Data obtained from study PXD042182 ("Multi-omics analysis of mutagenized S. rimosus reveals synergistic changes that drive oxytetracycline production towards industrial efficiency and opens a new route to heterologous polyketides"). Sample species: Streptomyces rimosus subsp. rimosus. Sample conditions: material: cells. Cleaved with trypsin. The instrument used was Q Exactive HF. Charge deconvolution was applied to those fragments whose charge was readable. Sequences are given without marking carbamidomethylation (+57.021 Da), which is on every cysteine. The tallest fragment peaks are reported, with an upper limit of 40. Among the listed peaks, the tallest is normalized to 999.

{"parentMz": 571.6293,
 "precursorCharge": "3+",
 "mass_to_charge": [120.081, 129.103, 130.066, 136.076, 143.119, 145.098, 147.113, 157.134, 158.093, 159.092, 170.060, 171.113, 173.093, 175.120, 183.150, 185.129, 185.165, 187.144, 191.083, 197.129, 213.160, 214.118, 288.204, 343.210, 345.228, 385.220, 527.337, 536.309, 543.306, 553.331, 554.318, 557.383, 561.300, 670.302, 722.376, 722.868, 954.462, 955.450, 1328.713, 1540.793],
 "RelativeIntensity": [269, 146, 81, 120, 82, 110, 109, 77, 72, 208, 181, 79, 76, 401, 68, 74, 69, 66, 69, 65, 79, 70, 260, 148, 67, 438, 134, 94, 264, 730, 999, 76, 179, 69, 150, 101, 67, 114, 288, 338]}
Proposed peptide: ATPDGRPWSALSAVER
Est. probability: 0.90
PTMs: none | Chemical formula: C74H117N23O24 | Matched intensity: 32% | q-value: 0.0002 | Protein: Leucine--tRNA ligase (leuS, A0ABY3Z6D1) | Location: 196-211 | Taxon: Streptomyces rimosus | Measured neutral mass: 1711.866 Da | Order not fixed by the main ion series: A1-T2, G5-L11, S12-E15
Assigned peaks:
a2: 145.098
y1-NH3: 158.093
imm(W): 159.092
b2: 173.093
y1: 175.120
y3-H2O: 385.220
y5: 561.300
y13++: 722.376
y12: 1328.713
y14: 1540.793